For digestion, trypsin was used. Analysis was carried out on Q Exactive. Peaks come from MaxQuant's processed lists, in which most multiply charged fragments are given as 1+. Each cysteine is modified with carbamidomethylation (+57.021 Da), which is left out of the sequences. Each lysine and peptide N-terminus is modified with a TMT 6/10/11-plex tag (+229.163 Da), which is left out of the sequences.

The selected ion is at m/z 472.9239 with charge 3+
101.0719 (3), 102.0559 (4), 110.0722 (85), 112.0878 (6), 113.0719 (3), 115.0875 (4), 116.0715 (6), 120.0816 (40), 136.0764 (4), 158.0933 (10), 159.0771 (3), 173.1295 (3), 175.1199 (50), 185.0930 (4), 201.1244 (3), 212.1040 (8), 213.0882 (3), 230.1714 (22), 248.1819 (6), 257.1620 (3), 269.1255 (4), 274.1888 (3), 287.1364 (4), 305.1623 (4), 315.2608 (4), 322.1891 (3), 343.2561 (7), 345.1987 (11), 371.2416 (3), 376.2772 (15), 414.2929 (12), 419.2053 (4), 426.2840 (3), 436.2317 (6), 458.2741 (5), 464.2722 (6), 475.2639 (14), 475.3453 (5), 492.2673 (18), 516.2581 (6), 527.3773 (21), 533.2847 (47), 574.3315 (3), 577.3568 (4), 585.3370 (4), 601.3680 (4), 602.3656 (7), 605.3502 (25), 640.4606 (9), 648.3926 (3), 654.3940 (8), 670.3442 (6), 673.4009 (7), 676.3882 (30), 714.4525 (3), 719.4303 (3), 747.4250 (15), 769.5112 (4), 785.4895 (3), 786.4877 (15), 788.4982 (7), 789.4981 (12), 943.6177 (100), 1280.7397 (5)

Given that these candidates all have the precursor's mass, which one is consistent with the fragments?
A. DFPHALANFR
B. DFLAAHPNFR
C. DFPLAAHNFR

B
Matches among the b and y ions: 5 for A, 10 for B and 5 for C.

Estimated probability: 99%
Peak labels: y1 (175.1199) | y2 (322.1891) | y3 (436.2317) | y4 (533.2847) | y5 (670.3442) | b1 (345.1987) | b2 (492.2673) | b3 (605.3502) | b4 (676.3882) | b5 (747.4250) | y1-NH3 (158.0933) | y2-NH3 (305.1623) | y3-NH3 (419.2053) | y4-NH3 (516.2581) | a2 (464.2722) | a3 (577.3568) | a4 (648.3926) | a5 (719.4303) | internal PN (212.1040) | imm H (110.0722) | imm R-NH3 (112.0878) | imm F (120.0816) | intact tag (230.1714)